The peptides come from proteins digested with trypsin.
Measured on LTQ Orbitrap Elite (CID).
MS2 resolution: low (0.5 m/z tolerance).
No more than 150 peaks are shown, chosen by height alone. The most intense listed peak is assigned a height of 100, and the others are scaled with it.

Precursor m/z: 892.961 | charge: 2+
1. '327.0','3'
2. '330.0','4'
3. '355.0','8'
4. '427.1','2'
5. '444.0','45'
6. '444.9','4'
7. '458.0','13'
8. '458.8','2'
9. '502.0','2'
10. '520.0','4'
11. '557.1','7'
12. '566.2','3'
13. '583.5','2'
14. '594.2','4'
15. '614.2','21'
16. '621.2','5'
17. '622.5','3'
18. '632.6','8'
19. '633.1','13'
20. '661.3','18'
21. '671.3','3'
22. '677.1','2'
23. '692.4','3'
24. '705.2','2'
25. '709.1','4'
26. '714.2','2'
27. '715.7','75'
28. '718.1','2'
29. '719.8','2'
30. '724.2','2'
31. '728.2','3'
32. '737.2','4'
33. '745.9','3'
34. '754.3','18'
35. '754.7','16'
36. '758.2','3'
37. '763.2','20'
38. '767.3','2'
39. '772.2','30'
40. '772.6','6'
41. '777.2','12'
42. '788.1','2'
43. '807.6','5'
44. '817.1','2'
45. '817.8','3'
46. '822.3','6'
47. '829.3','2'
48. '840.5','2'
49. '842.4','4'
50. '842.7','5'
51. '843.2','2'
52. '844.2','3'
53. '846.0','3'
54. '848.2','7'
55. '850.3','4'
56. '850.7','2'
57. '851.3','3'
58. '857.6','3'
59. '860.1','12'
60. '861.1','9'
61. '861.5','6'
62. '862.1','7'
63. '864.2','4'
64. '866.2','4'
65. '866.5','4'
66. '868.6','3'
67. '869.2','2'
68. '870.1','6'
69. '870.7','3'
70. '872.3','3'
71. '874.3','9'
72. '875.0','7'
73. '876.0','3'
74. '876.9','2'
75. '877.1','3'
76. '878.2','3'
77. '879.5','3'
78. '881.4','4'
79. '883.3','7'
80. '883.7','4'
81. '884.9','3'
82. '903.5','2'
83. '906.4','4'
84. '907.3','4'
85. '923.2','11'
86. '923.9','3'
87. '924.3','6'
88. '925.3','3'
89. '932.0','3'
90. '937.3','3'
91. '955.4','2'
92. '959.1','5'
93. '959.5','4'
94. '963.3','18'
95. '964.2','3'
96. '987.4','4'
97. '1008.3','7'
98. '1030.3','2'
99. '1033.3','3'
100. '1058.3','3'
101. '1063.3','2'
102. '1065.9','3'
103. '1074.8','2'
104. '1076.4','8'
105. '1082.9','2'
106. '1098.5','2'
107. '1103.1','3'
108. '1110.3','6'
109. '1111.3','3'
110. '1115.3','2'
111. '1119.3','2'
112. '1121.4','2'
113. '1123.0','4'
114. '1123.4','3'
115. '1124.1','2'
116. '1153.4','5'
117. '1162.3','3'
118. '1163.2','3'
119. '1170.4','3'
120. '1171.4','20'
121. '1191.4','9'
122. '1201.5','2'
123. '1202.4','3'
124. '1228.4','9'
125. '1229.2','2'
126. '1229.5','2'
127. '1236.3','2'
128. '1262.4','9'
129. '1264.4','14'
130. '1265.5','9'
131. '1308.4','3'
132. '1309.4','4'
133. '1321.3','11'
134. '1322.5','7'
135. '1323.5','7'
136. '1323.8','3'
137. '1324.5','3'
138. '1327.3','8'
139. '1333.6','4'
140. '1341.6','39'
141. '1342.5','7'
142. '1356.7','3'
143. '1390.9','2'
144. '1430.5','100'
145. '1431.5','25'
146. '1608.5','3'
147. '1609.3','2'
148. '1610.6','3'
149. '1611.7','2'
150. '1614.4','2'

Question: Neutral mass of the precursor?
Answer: The value is 1783.907 Da, the product of (m/z − 1.00728) and 2.

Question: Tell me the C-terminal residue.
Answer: R, that is, arginine.

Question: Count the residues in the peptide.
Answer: It has 18 residues.

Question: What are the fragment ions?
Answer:
y4	444.0
y5 +L	557.1
y6 +G	614.2
y7 +Y	777.2
y8 +A	848.2
y9 +D	963.3
y10 +I	1076.4
y11 +D	1191.4
y12 +A	1262.4
y13 +A	1333.6
y14 +P	1430.5
y14²⁺	715.7
y15²⁺ +L	772.2
b4	355.0
b7 +PAA	594.2
b9 +DI	822.3
b10 +D	937.3
b11 +A	1008.3
b12 +Y	1171.4
b13 +G	1228.4
b14 +L	1341.6
b17 +PGD	1610.6
y3-NH3	330.0
y15-H2O²⁺	763.2
b12-H2O	1153.4
a7	566.2
y4 isotope	444.9
y9 isotope	964.2
b14 isotope	1342.5
y14 isotope	1431.5
b17 isotope	1611.7

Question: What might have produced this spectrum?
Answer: GIALPAADIDAYGLPGDR
Match confidence: 99%

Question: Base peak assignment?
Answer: You are looking at y14 at m/z 1430.5, which corresponds to the last 14 residues (PAADIDAYGLPGDR), charge 1+.

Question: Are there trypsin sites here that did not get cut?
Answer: No site was missed.